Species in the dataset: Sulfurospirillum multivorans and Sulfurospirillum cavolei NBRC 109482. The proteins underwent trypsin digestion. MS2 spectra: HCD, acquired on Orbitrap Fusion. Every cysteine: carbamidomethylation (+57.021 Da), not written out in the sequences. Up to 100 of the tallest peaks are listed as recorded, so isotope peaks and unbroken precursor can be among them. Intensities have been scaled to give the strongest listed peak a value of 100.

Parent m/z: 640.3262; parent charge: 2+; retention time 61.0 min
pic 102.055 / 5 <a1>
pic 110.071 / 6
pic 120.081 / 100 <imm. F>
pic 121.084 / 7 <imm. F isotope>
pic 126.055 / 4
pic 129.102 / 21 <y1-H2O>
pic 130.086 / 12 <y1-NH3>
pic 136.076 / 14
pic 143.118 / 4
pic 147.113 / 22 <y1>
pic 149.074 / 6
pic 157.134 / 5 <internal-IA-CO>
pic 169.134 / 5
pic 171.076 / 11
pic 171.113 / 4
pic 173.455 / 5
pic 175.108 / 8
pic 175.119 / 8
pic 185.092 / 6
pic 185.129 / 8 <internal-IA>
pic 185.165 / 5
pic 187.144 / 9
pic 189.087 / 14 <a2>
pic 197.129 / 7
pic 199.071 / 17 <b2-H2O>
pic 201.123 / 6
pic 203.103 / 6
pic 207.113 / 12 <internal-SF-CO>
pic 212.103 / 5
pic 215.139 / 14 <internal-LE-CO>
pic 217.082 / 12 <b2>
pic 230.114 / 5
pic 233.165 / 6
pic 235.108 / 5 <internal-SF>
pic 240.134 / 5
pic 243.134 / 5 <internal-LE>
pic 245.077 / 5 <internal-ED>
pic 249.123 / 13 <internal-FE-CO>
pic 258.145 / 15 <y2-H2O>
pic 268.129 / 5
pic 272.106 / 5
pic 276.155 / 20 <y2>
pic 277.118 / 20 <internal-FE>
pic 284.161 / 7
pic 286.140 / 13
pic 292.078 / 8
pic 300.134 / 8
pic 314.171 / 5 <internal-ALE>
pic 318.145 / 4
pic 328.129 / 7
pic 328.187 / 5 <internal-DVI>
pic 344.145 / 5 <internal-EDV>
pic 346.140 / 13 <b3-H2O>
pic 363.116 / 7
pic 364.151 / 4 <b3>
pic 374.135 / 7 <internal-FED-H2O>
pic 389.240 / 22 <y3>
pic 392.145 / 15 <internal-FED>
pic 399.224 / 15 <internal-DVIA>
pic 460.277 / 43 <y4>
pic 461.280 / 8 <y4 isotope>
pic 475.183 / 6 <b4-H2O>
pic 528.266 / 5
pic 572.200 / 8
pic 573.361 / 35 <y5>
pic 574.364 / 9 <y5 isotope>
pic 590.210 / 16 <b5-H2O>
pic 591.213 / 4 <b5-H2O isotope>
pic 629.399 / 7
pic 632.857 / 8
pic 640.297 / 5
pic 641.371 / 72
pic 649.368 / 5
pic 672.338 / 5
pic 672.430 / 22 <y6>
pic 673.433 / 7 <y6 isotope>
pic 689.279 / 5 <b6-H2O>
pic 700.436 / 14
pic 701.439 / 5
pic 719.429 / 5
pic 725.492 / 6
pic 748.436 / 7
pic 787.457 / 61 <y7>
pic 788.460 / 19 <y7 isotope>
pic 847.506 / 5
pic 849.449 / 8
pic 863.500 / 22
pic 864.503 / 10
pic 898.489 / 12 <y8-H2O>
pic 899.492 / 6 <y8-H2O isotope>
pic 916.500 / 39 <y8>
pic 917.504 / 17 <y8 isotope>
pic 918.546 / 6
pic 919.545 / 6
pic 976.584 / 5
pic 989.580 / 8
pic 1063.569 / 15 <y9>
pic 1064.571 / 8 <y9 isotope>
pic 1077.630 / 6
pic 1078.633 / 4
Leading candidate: ESFEDVIALEK - 0.99
PTMs: none | Molecular formula: C57H90N12O21 | Monoisotopic mass: 1278.6343 Da | Cleavages seen: 9 of 10 | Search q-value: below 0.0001 | Protein match: Diaminopimelate decarboxylase (lysA, A0AA86DYE5) | Position in protein: 388-398 | Organism: Sulfurospirillum multivorans | Precursor neutral mass: 1278.638 Da